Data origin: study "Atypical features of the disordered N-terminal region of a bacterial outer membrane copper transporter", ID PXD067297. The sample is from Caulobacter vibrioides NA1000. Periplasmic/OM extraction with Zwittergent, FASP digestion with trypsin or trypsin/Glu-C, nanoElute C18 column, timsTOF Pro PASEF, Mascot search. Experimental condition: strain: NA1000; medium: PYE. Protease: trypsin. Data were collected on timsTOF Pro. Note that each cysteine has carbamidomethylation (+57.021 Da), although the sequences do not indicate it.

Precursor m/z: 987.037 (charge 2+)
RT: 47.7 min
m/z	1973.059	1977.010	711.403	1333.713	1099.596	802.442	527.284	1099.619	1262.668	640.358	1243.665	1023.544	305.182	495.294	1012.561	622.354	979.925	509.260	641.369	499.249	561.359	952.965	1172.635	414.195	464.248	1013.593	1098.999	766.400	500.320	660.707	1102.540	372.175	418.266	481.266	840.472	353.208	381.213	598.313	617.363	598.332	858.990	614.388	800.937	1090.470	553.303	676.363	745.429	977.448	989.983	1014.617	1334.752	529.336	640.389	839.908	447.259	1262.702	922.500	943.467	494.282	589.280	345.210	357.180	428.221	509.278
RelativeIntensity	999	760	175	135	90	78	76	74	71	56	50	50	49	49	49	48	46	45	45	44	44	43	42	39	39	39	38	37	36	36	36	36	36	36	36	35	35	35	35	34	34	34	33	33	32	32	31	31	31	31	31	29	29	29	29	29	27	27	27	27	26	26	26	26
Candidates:
1. EQVGLLAYSPLAQGQLTGK (99%)
Modifications: none
Chemical formula: C88H145N23O28
Monoisotopic mass: 1972.0629 Da
Bonds covered: 11 of 18
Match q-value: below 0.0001
From protein: Tas protein (CCNA_03777, A0A0H3CEA3)
Position in protein: 230-248
Interpreted peaks:
305.18 → y3
357.18 → b3
414.20 → b4
418.27 → y4
509.28 → b5-H2O
527.28 → b5
622.35 → b6-H2O
640.36 → b6
711.40 → b7
802.44 → y8
922.50 → y18²⁺
1012.56 → y10
1099.62 → y11
1262.67 → y12
1333.71 → y13
1973.06 → parent